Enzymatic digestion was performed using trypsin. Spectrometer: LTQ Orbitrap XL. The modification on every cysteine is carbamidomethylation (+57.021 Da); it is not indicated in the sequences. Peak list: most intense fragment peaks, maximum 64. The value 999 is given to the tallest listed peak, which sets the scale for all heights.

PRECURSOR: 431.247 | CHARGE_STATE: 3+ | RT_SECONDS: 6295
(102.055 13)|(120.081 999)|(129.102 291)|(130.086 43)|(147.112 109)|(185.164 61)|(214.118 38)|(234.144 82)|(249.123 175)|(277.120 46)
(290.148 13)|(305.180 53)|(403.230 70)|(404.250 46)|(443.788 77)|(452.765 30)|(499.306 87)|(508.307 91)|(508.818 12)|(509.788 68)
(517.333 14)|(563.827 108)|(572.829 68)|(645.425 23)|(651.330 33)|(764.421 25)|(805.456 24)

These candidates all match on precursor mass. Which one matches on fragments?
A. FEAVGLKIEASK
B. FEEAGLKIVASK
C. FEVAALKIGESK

FEEAGLKIVASK, labeled B. The b and y ions that match come to 6 for A, 10 for B and 5 for C.

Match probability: 99%
What each peak is: {"102.055": "imm(E)", "120.081": "imm(F)", "129.102": "y1-H2O", "130.086": "y1-NH3", "147.112": "y1", "234.144": "y2", "249.123": "a2", "277.120": "b2", "305.180": "y3", "404.250": "y4", "443.788": "y9++", "499.306": "y10-H2O++", "508.307": "y10++", "517.333": "y5", "563.827": "y11-H2O++", "572.829": "y11++", "645.425": "y6"}